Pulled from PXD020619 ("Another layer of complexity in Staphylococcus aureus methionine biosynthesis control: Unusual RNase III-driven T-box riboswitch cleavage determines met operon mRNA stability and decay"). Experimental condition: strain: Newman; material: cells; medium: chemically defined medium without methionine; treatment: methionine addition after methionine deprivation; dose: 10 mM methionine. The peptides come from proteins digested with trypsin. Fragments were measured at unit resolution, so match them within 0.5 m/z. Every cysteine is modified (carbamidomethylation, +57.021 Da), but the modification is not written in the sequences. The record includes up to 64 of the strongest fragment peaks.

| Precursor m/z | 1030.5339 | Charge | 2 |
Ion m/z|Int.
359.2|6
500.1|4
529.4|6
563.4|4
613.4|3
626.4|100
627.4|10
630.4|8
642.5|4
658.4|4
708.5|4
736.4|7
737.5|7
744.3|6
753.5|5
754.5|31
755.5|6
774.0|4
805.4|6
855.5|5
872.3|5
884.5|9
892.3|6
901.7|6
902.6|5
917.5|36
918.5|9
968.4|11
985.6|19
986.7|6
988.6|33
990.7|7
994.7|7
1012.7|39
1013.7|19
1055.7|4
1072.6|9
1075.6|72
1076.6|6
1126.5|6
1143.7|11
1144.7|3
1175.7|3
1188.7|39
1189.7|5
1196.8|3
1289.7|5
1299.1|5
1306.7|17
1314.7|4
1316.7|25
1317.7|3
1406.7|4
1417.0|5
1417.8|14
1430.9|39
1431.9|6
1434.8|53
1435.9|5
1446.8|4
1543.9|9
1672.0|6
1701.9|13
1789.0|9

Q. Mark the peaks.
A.
ion	m/z
y3	359.2
y5	529.4
y6	626.4
y7	754.5
y8	917.5
y9	988.6
y10	1075.6
y11	1188.7
y12	1316.7
y13	1430.9
y14	1543.9
y15	1672.0
b5	630.4
b7	872.3
b8	985.6
b9	1072.6
b10	1143.7
b11	1306.7
b12	1434.8
b15	1701.9
b16	1789.0
y7-H2O	736.4
b4-NH3	500.1
b5-NH3	613.4
b7-NH3	855.5
b8-NH3	968.4
b9-NH3	1055.7
b10-NH3	1126.5
b11-NH3	1289.7
b12-NH3	1417.8
a12	1406.7
y6 iso1	627.4
y7 iso1	755.5
y8 iso1	918.5
b8 iso1	986.7
y10 iso1	1076.6
b10 iso1	1144.7
y11 iso1	1189.7
y12 iso1	1317.7
y13 iso1	1431.9
b12 iso1	1435.9

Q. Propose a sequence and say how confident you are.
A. {"MKEQLNQLSAYQPGLSPR": 0.99}

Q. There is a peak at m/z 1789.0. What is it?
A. What appears at m/z 1789.0 is b16, namely the first 16 residues (MKEQLNQLSAYQPGLS), charge 1+.

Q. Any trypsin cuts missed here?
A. 1; cleavage was missed after K2.